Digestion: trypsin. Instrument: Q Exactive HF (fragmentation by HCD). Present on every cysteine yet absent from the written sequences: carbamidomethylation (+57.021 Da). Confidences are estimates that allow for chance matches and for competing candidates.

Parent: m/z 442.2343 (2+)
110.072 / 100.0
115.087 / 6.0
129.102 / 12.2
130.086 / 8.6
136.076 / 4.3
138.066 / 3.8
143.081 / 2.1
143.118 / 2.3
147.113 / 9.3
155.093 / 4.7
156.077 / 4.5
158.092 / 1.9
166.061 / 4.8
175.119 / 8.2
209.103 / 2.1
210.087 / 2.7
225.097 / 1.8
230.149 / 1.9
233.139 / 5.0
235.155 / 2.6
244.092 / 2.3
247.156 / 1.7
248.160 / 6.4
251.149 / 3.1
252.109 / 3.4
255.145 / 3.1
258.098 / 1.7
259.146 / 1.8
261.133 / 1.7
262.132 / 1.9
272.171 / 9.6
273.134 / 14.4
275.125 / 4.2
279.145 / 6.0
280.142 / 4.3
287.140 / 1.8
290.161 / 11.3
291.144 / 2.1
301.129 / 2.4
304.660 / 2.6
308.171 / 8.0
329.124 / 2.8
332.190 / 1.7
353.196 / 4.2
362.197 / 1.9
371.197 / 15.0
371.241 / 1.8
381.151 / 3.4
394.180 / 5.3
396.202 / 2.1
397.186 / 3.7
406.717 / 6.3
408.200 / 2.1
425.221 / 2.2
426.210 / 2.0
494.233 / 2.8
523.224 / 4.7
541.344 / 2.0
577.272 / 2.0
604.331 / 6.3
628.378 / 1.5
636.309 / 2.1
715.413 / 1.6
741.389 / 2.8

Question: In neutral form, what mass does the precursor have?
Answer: The expression (m/z − 1.00728) × 2 evaluates to 882.454 Da.

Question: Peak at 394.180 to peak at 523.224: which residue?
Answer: Observed difference: 129.044. Matching residue: glutamate (E). Residue mass: 129.043.

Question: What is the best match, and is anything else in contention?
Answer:
  AAHNELTK [high]

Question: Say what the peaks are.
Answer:
y(1)	147.113
y(2)	248.160
y(5)	604.331
y(6)	741.389
y(6)^2	371.197
y(7)^2	406.717
b(2)	143.081
b(3)	280.142
b(4)	394.180
b(5)	523.224
b(6)	636.309
y(1)-H2O	129.102
y(1)-NH3	130.086
y(2)-H2O	230.149
y(6)-H2O^2	362.197
b(3)-H2O	262.132
a(2)	115.087
int. AH	209.103
int. NE	244.092
int. HN	252.109
int. HNE	381.151
int. HNEL	494.233
imm H	110.072

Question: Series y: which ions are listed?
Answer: y1, y2, y5, y6 and y7.

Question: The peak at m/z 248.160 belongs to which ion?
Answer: Assignment for m/z 248.160: y(2), i.e. the last 2 residues (TK), charge 1+.

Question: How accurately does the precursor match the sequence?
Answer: theoretical_mz=442.2352; error=-2.1 ppm.